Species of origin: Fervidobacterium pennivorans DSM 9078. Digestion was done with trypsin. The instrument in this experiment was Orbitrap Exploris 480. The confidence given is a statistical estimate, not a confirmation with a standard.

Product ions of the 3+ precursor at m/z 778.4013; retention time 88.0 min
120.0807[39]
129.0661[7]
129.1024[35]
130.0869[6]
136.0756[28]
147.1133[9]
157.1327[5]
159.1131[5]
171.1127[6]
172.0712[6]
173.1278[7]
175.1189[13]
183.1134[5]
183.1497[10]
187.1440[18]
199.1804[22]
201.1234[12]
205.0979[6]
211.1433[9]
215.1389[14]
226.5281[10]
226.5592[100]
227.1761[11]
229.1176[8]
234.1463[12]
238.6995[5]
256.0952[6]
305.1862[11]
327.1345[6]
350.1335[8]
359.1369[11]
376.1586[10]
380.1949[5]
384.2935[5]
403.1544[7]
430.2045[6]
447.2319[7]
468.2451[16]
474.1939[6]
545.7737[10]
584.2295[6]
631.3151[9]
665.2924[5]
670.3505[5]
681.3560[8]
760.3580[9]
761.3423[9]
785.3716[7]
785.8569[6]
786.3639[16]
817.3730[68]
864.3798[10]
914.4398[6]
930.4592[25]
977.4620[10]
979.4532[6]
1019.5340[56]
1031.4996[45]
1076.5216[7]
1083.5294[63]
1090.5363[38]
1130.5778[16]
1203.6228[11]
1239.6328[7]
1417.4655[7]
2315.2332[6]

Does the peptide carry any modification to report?
No, there is none to report.

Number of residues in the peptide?
21 amino acid residues.

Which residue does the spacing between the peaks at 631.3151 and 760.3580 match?
The gap equals 129.0429 and corresponds to glutamate (E), which has a residue mass of 129.0426.

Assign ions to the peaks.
{"147.11": "y1", "234.15": "y2", "305.19": "y3", "468.25": "y4", "631.32": "y5", "760.36": "y6", "817.37": "y7", "930.46": "y8", "1031.50": "y9", "1130.58": "y10", "227.18": "b2", "1090.54": "b10", "545.77": "b10++", "1203.62": "b11", "129.10": "y1-H2O", "130.09": "y1-NH3", "199.18": "a2", "350.13": "internal GEY", "120.08": "immonium F", "136.08": "immonium Y"}

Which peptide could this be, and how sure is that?
ILKEEGFGTDIVTLGEYYASK
Probability: 99%
Runners-up: none close

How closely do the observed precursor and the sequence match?
The m/z calculates to 778.4019, so the error is -0.8 ppm.

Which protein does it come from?
Diaminopimelate decarboxylase (lysA, H9UAL9), residues 70 to 90.